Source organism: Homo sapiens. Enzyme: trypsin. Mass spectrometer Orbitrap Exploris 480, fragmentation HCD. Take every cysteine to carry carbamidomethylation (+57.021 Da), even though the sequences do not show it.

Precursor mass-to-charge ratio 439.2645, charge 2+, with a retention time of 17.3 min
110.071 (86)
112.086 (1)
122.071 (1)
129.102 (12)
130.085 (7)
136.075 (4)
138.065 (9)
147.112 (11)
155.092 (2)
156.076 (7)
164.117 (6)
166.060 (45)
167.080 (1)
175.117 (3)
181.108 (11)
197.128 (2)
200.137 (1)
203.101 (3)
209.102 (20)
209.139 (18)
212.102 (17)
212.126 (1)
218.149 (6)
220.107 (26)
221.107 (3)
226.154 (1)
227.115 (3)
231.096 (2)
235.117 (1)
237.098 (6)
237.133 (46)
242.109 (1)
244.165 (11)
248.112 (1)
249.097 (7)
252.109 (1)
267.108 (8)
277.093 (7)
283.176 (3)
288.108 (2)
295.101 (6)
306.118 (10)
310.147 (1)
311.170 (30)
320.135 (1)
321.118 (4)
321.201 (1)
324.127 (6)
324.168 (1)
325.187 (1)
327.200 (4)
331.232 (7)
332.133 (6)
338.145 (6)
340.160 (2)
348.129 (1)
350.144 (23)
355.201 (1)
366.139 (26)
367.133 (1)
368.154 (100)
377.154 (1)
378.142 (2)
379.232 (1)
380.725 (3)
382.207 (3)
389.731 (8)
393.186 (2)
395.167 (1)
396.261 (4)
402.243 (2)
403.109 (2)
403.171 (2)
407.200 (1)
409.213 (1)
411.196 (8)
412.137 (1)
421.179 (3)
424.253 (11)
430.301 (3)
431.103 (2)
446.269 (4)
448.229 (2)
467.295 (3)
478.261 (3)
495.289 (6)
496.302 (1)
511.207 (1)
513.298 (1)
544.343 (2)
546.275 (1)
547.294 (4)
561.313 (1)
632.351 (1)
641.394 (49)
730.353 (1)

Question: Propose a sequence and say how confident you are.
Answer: VHPNVLAK 99%

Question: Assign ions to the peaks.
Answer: 110.071 = immonium H, 129.102 = y1-H2O, 130.085 = y1-NH3, 147.112 = y1, 200.137 = y2-H2O, 209.139 = a2, 218.149 = y2, 237.133 = b2, 311.170 = internal-PNV, 321.201 = y6^2, 327.200 = internal-NVL, 331.232 = y3, 389.731 = y7^2, 424.253 = internal-PNVL, 430.301 = y4, 448.229 = b4, 495.289 = internal-PNVLA, 544.343 = y5, 547.294 = b5, 641.394 = y6

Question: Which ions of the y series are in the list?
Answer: y1, y2, y3, y4, y5, y6 and y7.

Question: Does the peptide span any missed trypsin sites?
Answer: No missed cleavages.

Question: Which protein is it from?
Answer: Pseudouridylate synthase RPUSD4, mitochondrial (RPUSD4, Q96CM3), residues 86 to 93.

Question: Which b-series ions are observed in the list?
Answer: b2, b4 and b5.